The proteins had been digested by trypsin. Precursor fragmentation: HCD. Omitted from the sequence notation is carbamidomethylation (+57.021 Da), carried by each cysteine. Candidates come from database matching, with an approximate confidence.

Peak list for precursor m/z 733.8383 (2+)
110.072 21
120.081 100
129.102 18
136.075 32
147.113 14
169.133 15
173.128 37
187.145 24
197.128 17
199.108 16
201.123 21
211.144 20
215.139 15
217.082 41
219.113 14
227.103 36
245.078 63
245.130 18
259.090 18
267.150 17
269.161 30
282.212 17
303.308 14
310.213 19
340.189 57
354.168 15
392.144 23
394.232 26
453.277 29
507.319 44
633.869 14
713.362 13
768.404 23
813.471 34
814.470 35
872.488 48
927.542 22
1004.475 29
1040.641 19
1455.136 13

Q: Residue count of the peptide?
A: Number of residues: 12.

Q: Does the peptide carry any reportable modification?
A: No.

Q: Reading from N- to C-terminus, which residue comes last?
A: L/I (leucine or isoleucine).

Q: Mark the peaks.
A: y2 269.161, y4 453.277, y6 713.362, y8 1004.475, b2 245.078, b3 392.144, a2 217.082, H immonium 110.072, F immonium 120.081, Y immonium 136.075

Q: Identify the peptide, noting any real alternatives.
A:
  DEFAYQEMIAHL 99%

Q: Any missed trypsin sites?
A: The peptide contains none.

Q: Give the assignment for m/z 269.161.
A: The ion y2 accounts for m/z 269.161: the last 2 residues (HL), charge 1+.

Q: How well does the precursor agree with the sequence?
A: Theory gives m/z 733.8347; the error is then +5.0 ppm.

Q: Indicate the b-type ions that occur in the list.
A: b2 and b3.